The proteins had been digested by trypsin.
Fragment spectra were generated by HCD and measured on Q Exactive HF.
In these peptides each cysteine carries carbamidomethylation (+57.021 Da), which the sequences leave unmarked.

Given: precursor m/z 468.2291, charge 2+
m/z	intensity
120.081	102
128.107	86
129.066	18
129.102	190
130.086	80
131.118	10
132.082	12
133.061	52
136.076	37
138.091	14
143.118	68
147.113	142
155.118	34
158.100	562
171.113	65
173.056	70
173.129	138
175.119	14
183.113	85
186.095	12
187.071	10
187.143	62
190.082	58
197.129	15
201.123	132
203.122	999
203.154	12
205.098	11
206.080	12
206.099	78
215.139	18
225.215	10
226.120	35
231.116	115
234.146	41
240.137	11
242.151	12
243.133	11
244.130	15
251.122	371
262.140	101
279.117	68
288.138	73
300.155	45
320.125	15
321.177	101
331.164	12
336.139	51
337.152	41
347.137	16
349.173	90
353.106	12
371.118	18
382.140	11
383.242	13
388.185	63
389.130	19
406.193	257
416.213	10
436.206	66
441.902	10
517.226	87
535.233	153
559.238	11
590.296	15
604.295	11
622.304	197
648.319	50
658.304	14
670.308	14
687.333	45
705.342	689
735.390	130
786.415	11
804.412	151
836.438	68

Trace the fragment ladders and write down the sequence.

The precursor ion (m/z 468.2291, charge 2+) has a neutral mass of 934.444 Da.

y series | from C-terminus | start H2O + H+ (19.018):
y1 147.113: +128.095 = K
y2 262.140: +115.027 = D
y3 349.173: +87.033 = S
y4 406.193: +57.020 = G
y5 535.233: +129.040 = E
y6 648.319: +113.086 = L/I
y7 705.342: +57.023 = G
y8 804.412: +99.070 = V
The gap from the last y ion to the whole peptide (MH+) is 131.04, which corresponds to M

b-ion ladder, read starting at the N-terminus, from a single proton (1.007):
b2 231.116: +230.109 = a gap that may be E + T, or M + V (this step gives no order)
b3 288.138: +57.022 = G

MVGLEGSDK matches; calculated mass 934.443 Da. Caveat: nothing in these steps tells L from I.

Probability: 0.99
Matched peaks:
y_1+	147.11
y_2+	262.14
y_3+	349.17
y_4+	406.19
y_5+	535.23
y_6+	648.32
y_7+	705.34
y_8+	804.41
b_2+	231.12
b_3+	288.14
y_1-H2O+	129.10
y_1-NH3+	130.09
y_2-H2O+	244.13
y_3-H2O+	331.16
y_4-H2O+	388.19
y_5-H2O+	517.23
y_7-H2O+	687.33
a_2+	203.12
int. GL-CO	143.12
int. GL	171.11
int. EG	187.07
int. LE-CO	215.14
int. LE	243.13
int. GLE	300.16
int. EGSD	389.13